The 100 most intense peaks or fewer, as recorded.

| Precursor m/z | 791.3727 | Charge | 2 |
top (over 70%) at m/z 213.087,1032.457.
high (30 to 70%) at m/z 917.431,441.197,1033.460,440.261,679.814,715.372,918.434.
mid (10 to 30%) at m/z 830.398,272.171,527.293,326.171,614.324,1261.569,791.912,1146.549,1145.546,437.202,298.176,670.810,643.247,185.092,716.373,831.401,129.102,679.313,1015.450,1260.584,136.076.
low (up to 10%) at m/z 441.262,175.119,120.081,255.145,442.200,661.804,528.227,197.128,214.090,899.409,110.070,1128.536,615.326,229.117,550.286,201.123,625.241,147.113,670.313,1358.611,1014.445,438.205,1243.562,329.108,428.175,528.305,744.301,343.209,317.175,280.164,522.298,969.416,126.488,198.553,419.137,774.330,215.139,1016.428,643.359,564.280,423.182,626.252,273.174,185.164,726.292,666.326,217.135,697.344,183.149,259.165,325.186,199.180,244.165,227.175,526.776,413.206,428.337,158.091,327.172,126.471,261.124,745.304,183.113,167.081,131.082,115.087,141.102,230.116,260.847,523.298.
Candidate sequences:
  (-17.03)-QIPDLDSDTSSPAPR - 99%
Precursor error: -0.6 ppm
Explained intensity: 74%
Bond coverage: 12 of 14
Precursor neutral mass: 1580.731 Da
Residues whose order the peaks leave open: Q1-I2, P3-D4
Ions assigned:
mz,ion
175.119,y1 +R
272.171,y2 +P
343.209,y3 +A
440.261,y4 +P
527.293,y5 +S
614.324,y6 +S
715.372,y7 +T
830.398,y8 +D
917.431,y9 +S
1032.457,y10 +D
1145.546,y11 +L
679.313,y13++ +PD
437.202,b4
550.286,b5 +L
158.091,y1-NH3
255.145,y2-NH3
1014.445,y10-H2O
670.313,y13-H2O++
197.128,a2
167.081,SP-H2O internal
185.092,SP internal
201.123,DL-CO internal
213.087,PD internal
229.117,DL internal
326.171,IPD internal
419.137,DSDT internal
441.197,PDLD internal
528.227,PDLDS internal
214.090,PD internal isotope
273.174,y2 isotope
327.172,IPD internal isotope
438.205,b4 isotope
441.262,y4 isotope
442.200,PDLD internal isotope
615.326,y6 isotope
716.373,y7 isotope
831.401,y8 isotope
918.434,y9 isotope
1033.460,y10 isotope
1146.549,y11 isotope

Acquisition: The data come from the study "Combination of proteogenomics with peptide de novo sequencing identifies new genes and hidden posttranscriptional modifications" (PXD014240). This one is from Sordaria macrospora. Sample details: strain: R19027 (wild type); genotype: wild type; genome: PRJNA391581; material: mycelium; time: 7 days; medium: BMM liquid medium; method: trypsin digestion, pH 8. Digested with trypsin.